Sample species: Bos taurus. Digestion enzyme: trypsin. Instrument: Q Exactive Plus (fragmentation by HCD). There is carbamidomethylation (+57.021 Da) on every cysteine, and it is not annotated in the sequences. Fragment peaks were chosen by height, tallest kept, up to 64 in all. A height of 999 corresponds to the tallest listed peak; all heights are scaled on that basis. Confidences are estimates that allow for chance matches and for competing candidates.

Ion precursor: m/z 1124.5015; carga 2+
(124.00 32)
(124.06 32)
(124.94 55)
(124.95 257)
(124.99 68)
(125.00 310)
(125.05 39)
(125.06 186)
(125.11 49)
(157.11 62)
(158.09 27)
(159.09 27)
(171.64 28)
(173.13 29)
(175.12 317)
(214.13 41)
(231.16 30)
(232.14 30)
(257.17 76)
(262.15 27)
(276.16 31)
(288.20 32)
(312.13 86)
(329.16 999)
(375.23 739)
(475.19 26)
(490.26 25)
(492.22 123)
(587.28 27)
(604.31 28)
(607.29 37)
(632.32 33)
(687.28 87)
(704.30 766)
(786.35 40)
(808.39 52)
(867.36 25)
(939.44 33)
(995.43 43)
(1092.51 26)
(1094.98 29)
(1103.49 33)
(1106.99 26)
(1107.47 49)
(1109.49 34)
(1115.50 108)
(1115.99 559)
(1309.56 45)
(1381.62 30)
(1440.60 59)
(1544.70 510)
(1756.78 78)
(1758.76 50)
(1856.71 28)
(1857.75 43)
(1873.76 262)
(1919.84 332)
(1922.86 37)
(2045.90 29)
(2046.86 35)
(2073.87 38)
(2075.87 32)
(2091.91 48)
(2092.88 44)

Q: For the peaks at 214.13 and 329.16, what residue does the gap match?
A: Subtraction gives 115.03, which matches the residue mass of aspartate (D) (115.03).

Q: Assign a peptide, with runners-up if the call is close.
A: RGDYPDYQQWMGFNDSIR
Assignment confidence: 99%
Next best: none found

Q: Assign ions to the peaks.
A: {"329.16": "b3", "704.30": "b6", "375.23": "y3", "1115.99": "precursor-NH3++", "1544.70": "y12", "1919.84": "y15", "175.12": "y1", "1873.76": "b15", "492.22": "b4", "1115.50": "precursor-H2O++", "687.28": "b6-NH3", "312.13": "b3-NH3", "1756.78": "y14", "157.11": "y1-H2O", "1440.60": "b11", "808.39": "y7", "1309.56": "b10", "995.43": "b8", "214.13": "b2", "2073.87": "b17", "939.44": "y8", "288.20": "y2", "1381.62": "y11", "1856.71": "b15-NH3", "604.31": "y5", "587.28": "y5-NH3", "158.09": "y1-NH3", "159.09": "immonium W", "475.19": "b4-NH3", "490.26": "y4", "867.36": "b7"}

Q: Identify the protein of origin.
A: Gamma-crystallin B (CRYGB, P02526), residues 60 to 77 (not unique: other genes encoding it, 1).

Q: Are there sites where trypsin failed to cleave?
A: 1 skipped, after R1.